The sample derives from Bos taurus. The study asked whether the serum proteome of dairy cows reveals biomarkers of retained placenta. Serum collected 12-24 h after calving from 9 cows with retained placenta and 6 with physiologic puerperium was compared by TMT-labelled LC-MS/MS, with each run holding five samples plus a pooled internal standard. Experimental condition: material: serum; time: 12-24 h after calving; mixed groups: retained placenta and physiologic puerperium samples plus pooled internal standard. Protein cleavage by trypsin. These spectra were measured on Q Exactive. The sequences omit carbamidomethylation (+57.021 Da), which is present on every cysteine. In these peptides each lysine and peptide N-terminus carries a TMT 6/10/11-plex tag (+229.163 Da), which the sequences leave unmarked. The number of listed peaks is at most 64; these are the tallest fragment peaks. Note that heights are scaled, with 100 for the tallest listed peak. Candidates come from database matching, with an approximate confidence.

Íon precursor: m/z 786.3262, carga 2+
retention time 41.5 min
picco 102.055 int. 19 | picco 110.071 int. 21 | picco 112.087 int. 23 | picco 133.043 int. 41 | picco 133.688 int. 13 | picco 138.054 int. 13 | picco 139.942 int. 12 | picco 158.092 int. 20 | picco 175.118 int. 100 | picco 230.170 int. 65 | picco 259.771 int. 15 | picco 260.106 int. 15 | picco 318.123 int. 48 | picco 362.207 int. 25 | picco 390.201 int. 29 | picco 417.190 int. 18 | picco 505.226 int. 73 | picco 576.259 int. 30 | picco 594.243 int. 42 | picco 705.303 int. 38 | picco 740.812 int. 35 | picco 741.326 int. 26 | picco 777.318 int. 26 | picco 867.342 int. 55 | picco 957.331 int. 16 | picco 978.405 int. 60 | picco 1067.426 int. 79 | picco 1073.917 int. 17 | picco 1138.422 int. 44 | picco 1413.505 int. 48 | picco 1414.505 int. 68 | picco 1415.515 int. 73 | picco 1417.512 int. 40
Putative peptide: CDAEGSECVCR, 0.99
Calculated mass: 1570.6377 Da
Error: +0.1 ppm
Observed mass: 1570.638 Da
Order taken from the database: G5-E7, V9-C10
Peaks accounted for: y1 +R 175.118; y4 +CVC 594.243; y7 +GSE 867.342; y9 +AE 1067.426; b1 +C 390.201; b2 +D 505.226; b3 +A 576.259; b4 +E 705.303; b7 +GSE 978.405; b8 +C 1138.422; y1-NH3 158.092; y2-NH3 318.123; y3-NH3 417.190; a1 362.207; precursor-H2O^2 777.318; int. CV 260.106; immonium E 102.055; immonium R-NH3 112.087; immonium C(cam) 133.043; whole tag 230.170